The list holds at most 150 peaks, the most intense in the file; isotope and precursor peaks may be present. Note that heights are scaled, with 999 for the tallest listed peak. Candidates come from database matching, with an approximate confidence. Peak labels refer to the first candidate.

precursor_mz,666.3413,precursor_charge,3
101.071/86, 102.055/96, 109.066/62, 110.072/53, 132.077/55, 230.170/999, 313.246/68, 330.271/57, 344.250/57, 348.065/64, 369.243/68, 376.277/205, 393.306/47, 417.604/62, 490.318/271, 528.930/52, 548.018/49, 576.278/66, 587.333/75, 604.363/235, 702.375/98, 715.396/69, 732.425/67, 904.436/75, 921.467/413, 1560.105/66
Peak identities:
- 376.277: y1
- 490.318: y2
- 604.363: y3
- 732.425: y4
- 921.467: b6
- 576.278: b8++
- 587.333: y3-NH3
- 715.396: y4-NH3
- 702.375: b4-NH3
- 904.436: b6-NH3
- 101.071: imm Q
- 102.055: imm E
- 230.170: whole tag
Call: [TMT6plex]-RFGESDTENQNNK[TMT6plex]
Reliability: 0.99
Mods: a TMT 6/10/11-plex tag on the N-terminus and a TMT 6/10/11-plex tag on K13 | Intensity explained: 78% | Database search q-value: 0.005 | Source protein: Eukaryotic translation initiation factor 2-alpha kinase 1 (EIF2AK1, Q9BQI3) | Protein positions: 291-303 | Order taken from the database: R1-D6, T7-E8

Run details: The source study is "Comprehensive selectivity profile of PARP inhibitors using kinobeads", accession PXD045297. The sample under study is from Homo sapiens. Sample details: material: lysate mix of HEK293, K-562, HepG2 cells and placenta; method: kinobeads pull-down, TMT labelled. Proteins were proteolysed with trypsin.